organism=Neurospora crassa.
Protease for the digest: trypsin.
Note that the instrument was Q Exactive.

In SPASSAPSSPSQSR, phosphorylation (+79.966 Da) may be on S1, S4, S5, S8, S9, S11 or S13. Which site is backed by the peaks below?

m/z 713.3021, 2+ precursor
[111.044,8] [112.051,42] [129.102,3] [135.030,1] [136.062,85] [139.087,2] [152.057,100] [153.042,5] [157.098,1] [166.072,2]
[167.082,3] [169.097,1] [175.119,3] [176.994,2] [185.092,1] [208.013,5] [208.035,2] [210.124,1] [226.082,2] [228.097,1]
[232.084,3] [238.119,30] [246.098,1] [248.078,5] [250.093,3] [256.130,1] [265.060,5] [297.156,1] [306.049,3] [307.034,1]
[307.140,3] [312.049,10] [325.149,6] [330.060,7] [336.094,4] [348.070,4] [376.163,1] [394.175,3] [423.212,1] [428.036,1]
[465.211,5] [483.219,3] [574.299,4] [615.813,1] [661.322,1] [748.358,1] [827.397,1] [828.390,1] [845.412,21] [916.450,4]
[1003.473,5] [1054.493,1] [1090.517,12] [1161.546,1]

Compatible with b2 at 265.060, b3 at 336.094 and y11 at 1090.517: S1. Not compatible: S4. A modification at S1 accounts for b2 at 265.060, y10 at 1003.473 and y11 at 1090.517, whereas one at S5 does not. y8 at 845.412, y10 at 1003.473 and y11 at 1090.517 will fit S1 but will not fit S8. S1 is the modified position, so the peptide reads S[Phospho]PASSAPSSPSQSR.

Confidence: near certain
Interpreted peaks: b2-H3PO4 at 167.082; y1 at 175.119; b3-H3PO4 at 238.119; PAS internal at 256.130; b2 at 265.060; b4-H3PO4 at 325.149; b3 at 336.094; y8++ at 423.212; b6-H3PO4 at 483.219; y5 at 574.299; y6 at 661.322; y7 at 748.358; y8-H2O at 827.397; y8-NH3 at 828.390; y8 at 845.412; y9 at 916.450; y10 at 1003.473; y11 at 1090.517; y12 at 1161.546